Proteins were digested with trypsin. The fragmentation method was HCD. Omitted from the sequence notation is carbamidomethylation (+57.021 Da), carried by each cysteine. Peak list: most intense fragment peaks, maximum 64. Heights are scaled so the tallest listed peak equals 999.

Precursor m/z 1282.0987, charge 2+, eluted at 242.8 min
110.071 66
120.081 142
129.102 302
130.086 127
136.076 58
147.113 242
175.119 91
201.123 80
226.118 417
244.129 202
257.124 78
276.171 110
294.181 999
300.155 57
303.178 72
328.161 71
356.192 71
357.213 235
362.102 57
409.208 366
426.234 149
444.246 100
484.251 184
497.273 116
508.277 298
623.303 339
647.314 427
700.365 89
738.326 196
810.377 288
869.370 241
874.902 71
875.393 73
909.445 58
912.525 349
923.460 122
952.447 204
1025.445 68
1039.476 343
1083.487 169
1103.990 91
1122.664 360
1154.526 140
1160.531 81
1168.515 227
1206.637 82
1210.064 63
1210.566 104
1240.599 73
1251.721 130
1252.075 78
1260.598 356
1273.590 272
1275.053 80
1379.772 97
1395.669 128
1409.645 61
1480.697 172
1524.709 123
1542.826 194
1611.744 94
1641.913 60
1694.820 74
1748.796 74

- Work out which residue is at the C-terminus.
  Lysine, i.e. K.

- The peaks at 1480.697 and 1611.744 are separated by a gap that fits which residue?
  Spacing 131.047 -> methionine (M), residue mass 131.040.

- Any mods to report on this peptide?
  Yes. Present: carbamylation on the N-terminus.

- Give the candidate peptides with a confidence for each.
  (carb)-TVLSANADHMAQIEGLMDDVDFK 99%

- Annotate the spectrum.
  imm(H) at 110.071 | imm(F) at 120.081 | y1-H2O+ at 129.102 | y1-NH3+ at 130.086 | y1+ at 147.113 | int(LS) at 201.123 | b2-H2O+ at 226.118 | b2+ at 244.129 | int(ANA) at 257.124 | y2-H2O+ at 276.171 | y2+ at 294.181 | int(IEG) at 300.155 | b3+ at 357.213 | int(MDD) at 362.102 | y3+ at 409.208 | b4-H2O+ at 426.234 | b4+ at 444.246 | b5-H2O+ at 497.273 | y4+ at 508.277 | y5+ at 623.303 | b7+ at 700.365 | y6+ at 738.326 | y7+ at 869.370 | y15++ at 874.902 | b9+ at 952.447 | y9+ at 1039.476 | b10+ at 1083.487 | y20++ at 1103.990 | b11+ at 1154.526 | y21++ at 1160.531 | y10+ at 1168.515 | y22++ at 1210.064 | y22++ M+1 at 1210.566 | prec-NH3++ at 1273.590 | b13+ at 1395.669 | y13+ at 1480.697 | b14+ at 1524.709 | y14+ at 1611.744 | b16+ at 1694.820 | y15+ at 1748.796

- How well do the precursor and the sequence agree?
  m/z (calc) = 1282.0938; error = +3.8 ppm.